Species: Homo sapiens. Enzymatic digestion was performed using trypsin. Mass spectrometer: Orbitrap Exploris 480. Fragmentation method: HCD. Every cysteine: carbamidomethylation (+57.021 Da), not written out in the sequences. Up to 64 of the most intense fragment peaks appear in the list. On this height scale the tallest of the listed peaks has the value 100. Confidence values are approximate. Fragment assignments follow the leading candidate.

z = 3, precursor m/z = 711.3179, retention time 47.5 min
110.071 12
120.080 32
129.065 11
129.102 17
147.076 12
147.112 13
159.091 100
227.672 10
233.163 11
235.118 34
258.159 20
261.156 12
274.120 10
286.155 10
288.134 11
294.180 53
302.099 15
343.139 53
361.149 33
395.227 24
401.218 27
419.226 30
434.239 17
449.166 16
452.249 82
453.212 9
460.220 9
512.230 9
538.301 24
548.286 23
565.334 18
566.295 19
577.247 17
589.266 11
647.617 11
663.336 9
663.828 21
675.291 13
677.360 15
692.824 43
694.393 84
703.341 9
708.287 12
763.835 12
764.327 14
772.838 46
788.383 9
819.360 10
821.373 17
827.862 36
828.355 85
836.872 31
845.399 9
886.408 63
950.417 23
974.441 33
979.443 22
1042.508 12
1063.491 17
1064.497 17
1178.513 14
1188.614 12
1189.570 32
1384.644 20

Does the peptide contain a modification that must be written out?
Negative.

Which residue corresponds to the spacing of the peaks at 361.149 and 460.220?
A difference of 99.071 is observed; it matches valine (V), residue mass 99.068.

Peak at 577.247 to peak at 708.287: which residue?
Gap 131.040: methionine (M), residue mass 131.040.

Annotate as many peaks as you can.
imm H (110.071), a2 (147.076), imm W (159.091), internal WV-CO (258.159), internal SW (274.120), internal WV (286.155), b3-H2O (343.139), b3 (361.149), b4 (460.220), y4 (577.247), internal PSHLEL (677.360), y11 2+ (692.824), y5 (708.287), y12-H2O 2+ (763.835), y12-NH3 2+ (764.327), y12 2+ (772.838), y6 (821.373), y13-H2O 2+ (827.862), y13-NH3 2+ (828.355), y13 2+ (836.872), y14 2+ (886.408), y7 (950.417), y15 2+ (979.443), y8 (1063.491), y8 iso1 (1064.497), y11 (1384.644)

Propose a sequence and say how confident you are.
SSWVQCPSHLELMNQCR, 99%

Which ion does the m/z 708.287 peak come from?
m/z 708.287 is assigned as y5, that is, the last 5 residues (MNQCR), charge 1+.